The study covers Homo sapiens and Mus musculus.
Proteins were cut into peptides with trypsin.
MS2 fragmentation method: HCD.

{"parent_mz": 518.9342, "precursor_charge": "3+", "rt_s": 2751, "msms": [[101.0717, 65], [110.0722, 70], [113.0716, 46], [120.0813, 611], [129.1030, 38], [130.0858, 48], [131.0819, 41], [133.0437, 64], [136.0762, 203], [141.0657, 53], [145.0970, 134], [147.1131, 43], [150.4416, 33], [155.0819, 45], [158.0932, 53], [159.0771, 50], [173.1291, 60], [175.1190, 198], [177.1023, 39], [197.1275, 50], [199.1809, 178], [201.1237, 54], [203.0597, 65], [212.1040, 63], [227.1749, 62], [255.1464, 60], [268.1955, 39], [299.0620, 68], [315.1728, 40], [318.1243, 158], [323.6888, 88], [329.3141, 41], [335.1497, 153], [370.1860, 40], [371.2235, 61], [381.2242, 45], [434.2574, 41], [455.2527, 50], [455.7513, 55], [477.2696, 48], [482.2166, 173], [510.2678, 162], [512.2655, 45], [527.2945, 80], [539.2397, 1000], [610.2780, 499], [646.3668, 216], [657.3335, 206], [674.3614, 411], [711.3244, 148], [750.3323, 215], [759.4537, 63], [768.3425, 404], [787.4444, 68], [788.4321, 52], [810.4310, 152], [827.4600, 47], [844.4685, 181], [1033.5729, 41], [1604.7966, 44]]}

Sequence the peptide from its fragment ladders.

A precursor at m/z 518.9342 with charge 3+ means a neutral mass of 1553.781 Da.

y series from the C-terminal end, starting value H2O + H+ (19.018):
y1 175.1190: +156.1012 = R
y2 335.1497: +160.0307 = C(+57.02)
y3 482.2166: +147.0669 = F
y4 539.2397: +57.0231 = G
y5 610.2780: +71.0383 = A
y6 711.3244: +101.0464 = T
y7 768.3425: +57.0181 = G
From the last y ion to the intact peptide (MH+): 786.45 = an unresolved gap

With a proton (1.007) as the starting point, the b ladder from the N-terminus reads:
b 527.2945: +526.2872 = an unresolved gap
b 674.3614: +147.0669 = F
b 787.4444: +113.0830 = L/I
b 844.4685: +57.0241 = G

Reading, N- to C-terminus: {526.2872}FLGTAGFC[+57.0215]R (unresolved stretches are given as masses). Read L as L or I.

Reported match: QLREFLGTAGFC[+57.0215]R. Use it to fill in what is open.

- QLRE: calculated 526.286, observed 526.2872
The peptide's calculated mass is 1553.777 Da.

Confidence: near certain, 99%
Peak assignments: y1 = 175.12 | y2 = 335.15 | y3 = 482.22 | y4 = 539.24 | y5 = 610.28 | y6 = 711.32 | y7 = 768.34 | b4 = 527.29 | b5 = 674.36 | b6 = 787.44 | b7 = 844.47 | y1-17 = 158.09 | y2-17 = 318.12 | y7-18 = 750.33 | b3-17 = 381.22 | b4-17 = 510.27 | b4-18^2 = 255.15 | a1 = 101.07 | a5 = 646.37 | a6 = 759.45 | internal GT-28 = 131.08 | internal GT-18 = 141.07 | internal GT = 159.08 | immonium F = 120.08 | immonium C(cam) = 133.04